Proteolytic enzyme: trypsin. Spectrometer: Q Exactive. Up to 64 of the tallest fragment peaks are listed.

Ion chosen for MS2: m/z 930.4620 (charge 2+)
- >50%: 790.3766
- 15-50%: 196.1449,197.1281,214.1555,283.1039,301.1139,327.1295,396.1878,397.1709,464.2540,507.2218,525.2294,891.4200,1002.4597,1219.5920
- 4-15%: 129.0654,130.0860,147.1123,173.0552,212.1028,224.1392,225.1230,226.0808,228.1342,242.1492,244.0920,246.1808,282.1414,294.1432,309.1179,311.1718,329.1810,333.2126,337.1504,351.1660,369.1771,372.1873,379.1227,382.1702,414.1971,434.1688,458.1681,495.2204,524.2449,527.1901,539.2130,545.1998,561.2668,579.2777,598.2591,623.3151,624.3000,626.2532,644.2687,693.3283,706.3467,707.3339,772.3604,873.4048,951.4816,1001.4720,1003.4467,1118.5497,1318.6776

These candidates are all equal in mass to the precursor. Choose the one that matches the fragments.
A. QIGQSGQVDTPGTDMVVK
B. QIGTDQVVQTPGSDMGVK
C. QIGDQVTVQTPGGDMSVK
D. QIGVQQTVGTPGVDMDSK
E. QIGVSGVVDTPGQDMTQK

Candidate C. Matched b and y fragment ions: 3 for A, 7 for B, 13 for C, 2 for D and 2 for E.

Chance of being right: 99%
Fragment annotation:
ion	m/z
y1-NH3	130.0860
y1	147.1123
GD internal	173.0552
PGG internal	212.1028
a2	214.1555
b2-H2O	224.1392
b2-NH3	225.1230
QV internal	228.1342
b2	242.1492
DQ internal	244.0920
y2	246.1808
b3-NH3	282.1414
GDQ internal	301.1139
QVT-H2O internal	311.1718
PGGD internal	327.1295
QVT internal	329.1810
y3	333.2126
b4-H2O	396.1878
b4-NH3	397.1709
b4	414.1971
PGGDM internal	458.1681
y4	464.2540
b5-H2O	524.2449
b5-NH3	525.2294
PGGDMS internal	545.1998
y5-H2O	561.2668
y5	579.2777
b6-H2O	623.3151
b6-NH3	624.3000
y7	693.3283
y8-H2O	772.3604
y8	790.3766
y9-H2O	873.4048
y9	891.4200
b9-H2O	951.4816
y10-H2O	1001.4720
y10-NH3	1002.4597
y11	1118.5497
y12	1219.5920
y13	1318.6776